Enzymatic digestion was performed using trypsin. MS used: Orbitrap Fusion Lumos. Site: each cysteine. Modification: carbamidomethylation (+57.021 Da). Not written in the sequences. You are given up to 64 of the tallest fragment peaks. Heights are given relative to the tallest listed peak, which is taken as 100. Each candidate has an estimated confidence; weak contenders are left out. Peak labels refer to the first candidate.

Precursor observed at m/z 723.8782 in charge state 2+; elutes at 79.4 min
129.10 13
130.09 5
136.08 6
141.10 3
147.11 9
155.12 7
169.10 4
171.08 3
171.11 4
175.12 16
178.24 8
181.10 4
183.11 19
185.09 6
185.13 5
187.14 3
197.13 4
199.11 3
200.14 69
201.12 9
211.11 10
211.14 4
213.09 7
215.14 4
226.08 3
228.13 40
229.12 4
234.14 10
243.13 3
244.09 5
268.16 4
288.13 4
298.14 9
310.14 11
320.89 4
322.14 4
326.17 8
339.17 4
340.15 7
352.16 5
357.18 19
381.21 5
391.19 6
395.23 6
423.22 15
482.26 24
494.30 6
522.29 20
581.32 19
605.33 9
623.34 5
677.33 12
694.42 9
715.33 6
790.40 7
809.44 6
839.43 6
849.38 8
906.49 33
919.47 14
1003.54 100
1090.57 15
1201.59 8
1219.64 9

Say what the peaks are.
{"147.11": "y1", "234.14": "y2", "381.21": "y3", "482.26": "y4", "581.32": "y5", "694.42": "y6", "809.44": "y7", "906.49": "y8", "1003.54": "y9", "1090.57": "y10", "1219.64": "y11", "228.13": "b2", "357.18": "b3", "129.10": "y1-H2O", "130.09": "y1-NH3", "1201.59": "y11-H2O", "211.11": "b2-NH3", "339.17": "b3-H2O", "340.15": "b3-NH3", "200.14": "a2", "183.11": "int VT-H2O", "185.09": "int SP", "201.12": "int VT", "213.09": "int PD", "215.14": "int LE-CO", "229.12": "int DI", "243.13": "int LE", "310.14": "int PPD", "326.17": "int PDI", "423.22": "int PPDI", "522.29": "int PPDIV", "623.34": "int PPDIVT"}

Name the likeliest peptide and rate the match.
NLESPPDIVTFSK
ID confidence: firm

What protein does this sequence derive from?
(S)-3-amino-2-methylpropionate transaminase (g.22801, A0A1B6GQH7, Cuerna arida), residues 344 to 356 (shared; other genes: 1).

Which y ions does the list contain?
y1, y2, y3, y4, y5, y6, y7, y8, y9, y10 and y11.

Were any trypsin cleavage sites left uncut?
Zero missed sites.

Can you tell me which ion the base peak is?
What appears at m/z 1003.54 is y9, namely the last 9 residues (PPDIVTFSK), charge 1+.